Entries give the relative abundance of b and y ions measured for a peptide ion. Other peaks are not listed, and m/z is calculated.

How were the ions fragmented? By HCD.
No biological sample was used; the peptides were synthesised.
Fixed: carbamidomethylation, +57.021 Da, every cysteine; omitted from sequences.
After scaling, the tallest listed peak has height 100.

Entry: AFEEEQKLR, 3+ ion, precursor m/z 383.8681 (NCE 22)
175.1190	3	y1
219.1128	10	b2
272.6819	1	y4²⁺
288.2030	4	y2
337.2032	2	y5²⁺
348.1554	1	b3
401.7245	12	y6²⁺
416.2980	4	y3
466.2458	100	y7²⁺
539.7800	62	y8²⁺
544.3566	4	y4
673.3992	5	y5
802.4418	3	y6
931.4843	1	y7

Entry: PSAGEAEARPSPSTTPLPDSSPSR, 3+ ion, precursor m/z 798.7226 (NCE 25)
175.1190	6	y1
185.0921	43	b2
256.1292	23	b3
313.1506	14	b4
373.1774	25	y7²⁺
435.2092	6	b9²⁺
442.1932	21	b5
478.2458	36	y9²⁺
513.2303	8	b6
527.2516	6	b11²⁺
528.7697	9	y10²⁺
533.2678	36	y5
619.2940	15	b13²⁺
642.2729	14	b7
648.2947	10	y6
669.8179	18	b14²⁺
671.3359	6	y13²⁺
720.3417	67	b15²⁺
745.3475	100	y7
763.3783	15	y15²⁺
768.8681	18	b16²⁺
825.4101	41	b17²⁺
841.4288	10	y16²⁺
858.4316	12	y8
869.4112	15	b9
876.9474	28	y17²⁺
941.4687	34	y18²⁺
955.4843	85	y9
976.9872	48	y19²⁺
1041.5085	19	y20²⁺
1053.4960	8	b11
1056.5320	12	y10
1070.0193	58	y21²⁺
1105.5378	72	y22²⁺
1149.0538	66	y23²⁺
1439.6761	11	b15

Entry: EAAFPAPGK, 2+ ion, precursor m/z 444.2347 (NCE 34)
147.1128	6	y1
201.0870	9	b2
204.1343	9	y2
235.1421	8	y5²⁺
272.1241	5	b3
301.1870	100	y3
308.6763	2	y6²⁺
372.2242	11	y4
419.1925	1	b4
469.2769	39	y5
616.3453	6	y6
687.3824	4	y7
758.4196	1	y8

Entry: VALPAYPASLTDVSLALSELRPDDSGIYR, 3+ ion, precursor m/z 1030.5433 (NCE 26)
171.1128	10	b2
284.1969	5	b3
452.2867	5	b5
595.3198	9	y5
615.3501	13	b6
710.3468	5	y6
945.9996	5	y17²⁺
1054.0370	4	y19²⁺
1110.5790	11	y20²⁺
1154.0950	5	y21²⁺
1189.6135	5	y22²⁺
1190.6416	4	b23²⁺
1238.1399	100	y23²⁺
1319.6716	7	y24²⁺
1320.1818	26	b26²⁺
1320.6543	11	y11
1355.1902	7	y25²⁺
1403.7166	30	y26²⁺

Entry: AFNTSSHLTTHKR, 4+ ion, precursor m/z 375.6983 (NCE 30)
175.1190	65	y1
219.1128	15	b2
220.6400	14	y3²⁺
271.1639	7	y4²⁺
298.1752	11	y7³⁺
303.2139	30	y2
321.6877	7	y5²⁺
327.1859	8	y8³⁺
356.1966	7	y9³⁺
389.8792	9	y10³⁺
440.2728	25	y3
446.7592	53	y7²⁺
490.2752	49	y8²⁺
533.7913	61	y9²⁺
541.3205	38	y4
584.3151	52	y10²⁺
641.3365	18	y11²⁺
642.3682	100	y5
755.4523	66	y6
892.5112	9	y7
979.5432	3	y8
1066.5752	4	y9

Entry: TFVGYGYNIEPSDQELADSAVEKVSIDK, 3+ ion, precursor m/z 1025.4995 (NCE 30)
147.1128	6	y1
249.1234	58	b2
262.1397	8	y2
348.1918	12	b3
375.2238	4	y3
405.2133	10	b4
462.2558	19	y4
561.3243	5	y5
568.2766	4	b5
625.2980	2	b6
631.3353	5	y12²⁺
687.8774	4	y13²⁺
689.4192	8	y6
788.3614	5	b7
816.4280	5	y15²⁺
818.4618	10	y7
873.9415	4	y16²⁺
902.4043	3	b8
965.9838	100	y18²⁺
988.5673	4	y9
1015.4883	8	b9
1030.5051	44	y19²⁺
1075.5994	18	y10
1087.0471	18	y20²⁺
1144.0686	25	y21²⁺
1190.6263	16	y11
1225.6003	15	y22²⁺
1254.1110	29	y23²⁺
1261.6635	21	y12
1335.6427	10	y24²⁺
1364.1534	29	y25²⁺
1374.7474	12	y13
1413.6876	7	y26²⁺
1503.7900	5	y14
1631.8486	4	y15
1930.9604	9	y18